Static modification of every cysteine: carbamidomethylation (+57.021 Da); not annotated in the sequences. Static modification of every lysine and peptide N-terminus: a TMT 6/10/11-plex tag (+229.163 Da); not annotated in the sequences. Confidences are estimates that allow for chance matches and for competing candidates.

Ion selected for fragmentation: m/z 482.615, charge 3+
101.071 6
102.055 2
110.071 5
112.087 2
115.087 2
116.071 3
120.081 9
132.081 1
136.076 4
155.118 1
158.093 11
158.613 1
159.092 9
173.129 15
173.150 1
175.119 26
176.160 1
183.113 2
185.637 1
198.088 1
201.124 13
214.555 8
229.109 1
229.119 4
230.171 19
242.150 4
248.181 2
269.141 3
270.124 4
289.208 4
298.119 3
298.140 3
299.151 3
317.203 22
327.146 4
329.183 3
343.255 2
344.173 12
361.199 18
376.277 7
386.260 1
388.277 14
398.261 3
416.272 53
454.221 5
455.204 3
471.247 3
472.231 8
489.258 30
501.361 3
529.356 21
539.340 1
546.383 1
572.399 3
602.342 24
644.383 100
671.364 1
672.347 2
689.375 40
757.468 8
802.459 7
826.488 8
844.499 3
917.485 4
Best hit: SVLDLSLQWR
Estimated confidence: secure
Mods: only the fixed ones
Formula: C63[13C]4H109N16[15N]O18
Monoisotopic mass: 1444.8241 Da
Intensity explained: 85%
Cleavages seen: 9 of 9
Protein's organism: Homo sapiens
Order not shown by the fragments: none
Annotation:
  101.071 imm. Q
  112.087 imm. R-NH3
  158.093 y1-NH3
  159.092 imm. W
  173.129 LS-CO internal
  175.119 y1
  183.113 LS-H2O internal
  201.124 LS internal
  229.119 LD internal
  230.171 cleaved tag
  242.150 LQ internal
  289.208 a1
  317.203 b1
  329.183 SLQ internal
  344.173 y2-NH3
  361.199 y2
  388.277 a2
  398.261 b2-H2O
  416.272 b2
  471.247 y3-H2O
  472.231 y3-NH3
  489.258 y3
  501.361 a3
  529.356 b3
  602.342 y4
  644.383 b4
  671.364 y5-H2O
  672.347 y5-NH3
  689.375 y5
  757.468 b5
  802.459 y6
  826.488 b6-H2O
  844.499 b6
  917.485 y7

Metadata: The specimen is from Homo sapiens. Conditions of this sample: strain: iPSC line with NKX2-1 GFP and SFTPC tdTomato reporters; material: iPSC-derived alveolar epithelial type 2 cells; genotype: doxycycline-inducible KRAS G12D in AAVS1; extract: whole proteome; tmt mix: doxycycline vs vehicle. The protease here was trypsin. The instrument used was Q Exactive HF-X. Fragment peaks have been charge-reduced to 1+ wherever their charge could be determined.